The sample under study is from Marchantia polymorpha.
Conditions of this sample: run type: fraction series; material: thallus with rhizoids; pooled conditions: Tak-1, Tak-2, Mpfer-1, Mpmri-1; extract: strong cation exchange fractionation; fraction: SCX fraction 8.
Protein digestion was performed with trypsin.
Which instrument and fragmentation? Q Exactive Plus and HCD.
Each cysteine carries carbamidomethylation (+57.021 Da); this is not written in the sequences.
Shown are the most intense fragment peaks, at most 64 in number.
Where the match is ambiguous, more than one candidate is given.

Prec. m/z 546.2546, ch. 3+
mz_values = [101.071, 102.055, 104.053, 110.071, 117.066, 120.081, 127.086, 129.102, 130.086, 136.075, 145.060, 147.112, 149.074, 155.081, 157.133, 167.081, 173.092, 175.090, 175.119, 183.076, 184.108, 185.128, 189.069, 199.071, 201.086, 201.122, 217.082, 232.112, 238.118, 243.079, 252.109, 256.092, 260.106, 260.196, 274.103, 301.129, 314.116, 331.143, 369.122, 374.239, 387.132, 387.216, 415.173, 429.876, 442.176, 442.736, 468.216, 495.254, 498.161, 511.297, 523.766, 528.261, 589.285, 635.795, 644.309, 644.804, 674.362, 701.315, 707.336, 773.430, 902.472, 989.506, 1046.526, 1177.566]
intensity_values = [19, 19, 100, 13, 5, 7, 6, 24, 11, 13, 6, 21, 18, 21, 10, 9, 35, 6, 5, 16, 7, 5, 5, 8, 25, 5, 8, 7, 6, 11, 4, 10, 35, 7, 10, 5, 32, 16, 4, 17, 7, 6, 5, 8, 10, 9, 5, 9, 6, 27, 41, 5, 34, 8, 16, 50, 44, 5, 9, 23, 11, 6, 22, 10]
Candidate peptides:
* EAMQMGSEVYHNLK [99%]
Chemical formula: C69H109N19O23S2 | Theoretical neutral mass: 1635.7385 Da | Error: +2.1 ppm | Matched intensity: 82% | Cleavages seen: 11 of 13 | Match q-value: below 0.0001 | Protein match: phosphopyruvate hydratase (AXG93_1783s1050, A0A176VF03) | Position in protein: 364-377 | Observed mass: 1635.742 Da | Stretches of unproven order: E1-A2, M3-Q4
Marked peaks: 104.053 -> M immonium, 644.804 -> y11-NH3++, 674.362 -> y5+, 523.766 -> y9++, 173.092 -> a2+, 260.106 -> internal MQ, 589.285 -> y10++, 314.116 -> b3-H2O+, 511.297 -> y4+, 201.086 -> b2+, 129.102 -> y1-H2O+, 773.430 -> y6+, 1046.526 -> y9+, 147.112 -> y1+, 102.055 -> a1+, 101.071 -> Q immonium, 374.239 -> y3+, 183.076 -> b2-H2O+, 331.143 -> internal AMQ, 644.309 -> y11-H2O++, 136.075 -> Y immonium, 110.071 -> H immonium, 130.086 -> y1-NH3+, 902.472 -> y7+, 274.103 -> internal GSE, 442.176 -> b4-H2O+, 256.092 -> internal GSE-H2O, 1177.566 -> y10+, 495.254 -> y8++, 442.736 -> y7-H2O++, 199.071 -> internal SE-H2O, 217.082 -> internal SE, 260.196 -> y2+, 232.112 -> internal MQ-CO, 989.506 -> y8+, 387.216 -> y6++, 145.060 -> internal GS, 117.066 -> internal GS-CO, 189.069 -> internal MG, 301.129 -> internal YH, 415.173 -> internal YHN, 252.109 -> internal HN